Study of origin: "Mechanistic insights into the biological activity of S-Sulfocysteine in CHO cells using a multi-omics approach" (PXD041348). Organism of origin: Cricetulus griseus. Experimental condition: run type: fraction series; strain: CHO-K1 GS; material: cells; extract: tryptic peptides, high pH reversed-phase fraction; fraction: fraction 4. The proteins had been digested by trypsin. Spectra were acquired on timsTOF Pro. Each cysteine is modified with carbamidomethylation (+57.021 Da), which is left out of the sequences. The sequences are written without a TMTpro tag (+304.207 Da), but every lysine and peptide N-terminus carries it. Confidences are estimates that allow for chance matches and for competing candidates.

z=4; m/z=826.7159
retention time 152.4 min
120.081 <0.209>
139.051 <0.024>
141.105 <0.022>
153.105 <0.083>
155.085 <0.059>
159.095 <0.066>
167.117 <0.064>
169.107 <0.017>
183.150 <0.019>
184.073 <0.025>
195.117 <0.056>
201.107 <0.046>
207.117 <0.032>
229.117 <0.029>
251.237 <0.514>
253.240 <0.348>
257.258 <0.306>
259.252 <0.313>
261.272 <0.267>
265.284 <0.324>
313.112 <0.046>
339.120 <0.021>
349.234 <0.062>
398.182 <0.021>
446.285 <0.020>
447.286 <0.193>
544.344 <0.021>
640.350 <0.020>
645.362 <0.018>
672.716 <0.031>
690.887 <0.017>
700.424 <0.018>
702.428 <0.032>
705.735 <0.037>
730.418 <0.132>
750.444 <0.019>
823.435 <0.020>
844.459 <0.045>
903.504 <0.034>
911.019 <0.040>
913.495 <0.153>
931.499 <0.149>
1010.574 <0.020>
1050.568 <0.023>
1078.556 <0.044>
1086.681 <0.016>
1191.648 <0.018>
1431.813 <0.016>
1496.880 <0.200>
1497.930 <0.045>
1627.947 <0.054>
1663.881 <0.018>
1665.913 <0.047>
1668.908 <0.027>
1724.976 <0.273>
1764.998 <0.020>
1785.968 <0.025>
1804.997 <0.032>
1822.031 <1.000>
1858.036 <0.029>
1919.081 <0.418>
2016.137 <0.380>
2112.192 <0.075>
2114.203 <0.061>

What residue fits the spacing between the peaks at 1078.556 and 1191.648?
Subtraction gives 113.092, which matches the residue mass of leucine or isoleucine (L/I) (113.084).

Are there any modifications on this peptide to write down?
Modifications to report: none.

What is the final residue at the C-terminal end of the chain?
Arginine, R.

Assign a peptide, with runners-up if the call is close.
AAPWNSFLPPPPPMPGSGLGPGKPGLR, probability 99%

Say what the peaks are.
* 1822.03 = y16+
* 1919.08 = y17+
* 2016.14 = y18+
* 1724.98 = y15+
* 120.08 = imm F
* 1496.88 = y13+
* 447.29 = b2+
* 913.50 = b6-H2O+
* 931.50 = b6+
* 730.42 = b4+
* 1627.95 = y14+
* 844.46 = b5+
* 1078.56 = b7+
* 903.50 = a6+
* 1805.00 = y16-NH3+
* 702.43 = a4+
* 672.72 = y18+++
* 1050.57 = a7+
* 544.34 = b3+
* 398.18 = PWN internal
* 700.42 = y12++
* 1191.65 = b8+